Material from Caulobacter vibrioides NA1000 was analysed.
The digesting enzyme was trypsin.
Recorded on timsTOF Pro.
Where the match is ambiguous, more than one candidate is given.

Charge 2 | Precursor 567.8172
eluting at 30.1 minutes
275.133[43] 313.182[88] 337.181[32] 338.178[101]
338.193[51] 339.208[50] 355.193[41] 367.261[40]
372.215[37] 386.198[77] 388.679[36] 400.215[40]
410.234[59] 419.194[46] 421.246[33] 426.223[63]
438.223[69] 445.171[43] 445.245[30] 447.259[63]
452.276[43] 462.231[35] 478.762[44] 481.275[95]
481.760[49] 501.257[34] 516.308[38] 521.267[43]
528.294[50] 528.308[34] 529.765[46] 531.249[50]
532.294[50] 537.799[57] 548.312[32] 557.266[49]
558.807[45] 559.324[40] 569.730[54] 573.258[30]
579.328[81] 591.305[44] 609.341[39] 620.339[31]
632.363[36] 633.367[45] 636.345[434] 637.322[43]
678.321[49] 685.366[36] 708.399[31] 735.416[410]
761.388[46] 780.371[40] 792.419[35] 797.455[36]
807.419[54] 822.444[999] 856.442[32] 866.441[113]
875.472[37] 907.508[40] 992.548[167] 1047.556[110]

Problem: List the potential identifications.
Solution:
* AAGLSVGQIYR	very high

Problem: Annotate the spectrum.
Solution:
822.444 → y7
636.345 → y5
735.416 → y6
992.548 → y9
338.178 → y2
481.275 → b6-H2O
313.182 → b4
579.328 → y4
532.294 → y10 2+
558.807 → prec-H2O 2+
400.215 → b5
797.455 → b9
462.231 → GQIY internal

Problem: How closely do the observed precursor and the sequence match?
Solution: The m/z calculates to 567.8169, so the error is +0.5 ppm.

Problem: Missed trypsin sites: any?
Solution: There are none.